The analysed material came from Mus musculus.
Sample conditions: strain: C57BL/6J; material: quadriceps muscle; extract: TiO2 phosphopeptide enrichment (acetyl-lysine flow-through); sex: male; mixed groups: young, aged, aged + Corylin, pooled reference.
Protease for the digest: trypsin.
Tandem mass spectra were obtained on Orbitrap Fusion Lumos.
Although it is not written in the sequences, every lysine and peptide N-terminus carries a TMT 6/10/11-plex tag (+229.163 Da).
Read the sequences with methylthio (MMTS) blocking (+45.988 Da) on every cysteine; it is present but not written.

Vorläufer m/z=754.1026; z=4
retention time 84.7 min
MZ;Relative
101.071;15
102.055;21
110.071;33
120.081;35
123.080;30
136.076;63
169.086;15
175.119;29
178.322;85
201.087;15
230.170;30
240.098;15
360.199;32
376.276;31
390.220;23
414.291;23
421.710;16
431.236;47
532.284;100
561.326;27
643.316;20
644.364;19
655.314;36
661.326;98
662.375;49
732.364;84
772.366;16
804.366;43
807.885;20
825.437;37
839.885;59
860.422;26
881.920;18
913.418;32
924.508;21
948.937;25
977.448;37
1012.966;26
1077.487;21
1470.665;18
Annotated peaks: 175.12 = y1 +R, 360.20 = y3 +AN, 431.24 = y4 +A, 532.28 = y5 +T, 661.33 = y6 +E, 732.36 = y7 +A, 860.42 = y8 +Q, 772.37 = y15 2+, 414.29 = b2 +AI, 561.33 = b3 +M[+15.9949], 662.38 = b4 +T, 825.44 = b5 +Y, 924.51 = b6 +V, 1470.67 = b10, 804.37 = b11 2+ +H, 839.89 = b12 2+ +A, 913.42 = b13 2+ +F, 948.94 = b14 2+ +A, 977.45 = b15 2+ +G, 1012.97 = b16 2+ +A, 1077.49 = b17 2+ +E, 643.32 = y6-H2O, 421.71 = y8-H2O 2+, 644.36 = b4-H2O, 201.09 = internal AE, 101.07 = immonium Q, 102.06 = immonium E, 110.07 = immonium H, 120.08 = immonium F, 136.08 = immonium Y, 230.17 = cleaved tag
Proposed sequence: AIM[+15.9949]TYVSCFYHAFAGAEQAETAANR
Chance of being right: 99%
Could also be: none
Chemical formula: C129[13C]4H198N33[15N]O40S3 | Theoretical neutral mass: 3012.3771 Da | Mass error: +1.4 ppm | Bonds covered: 19 of 24 | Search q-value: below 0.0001 | Order taken from the database: A1-I2, S7-Y10, A23-N24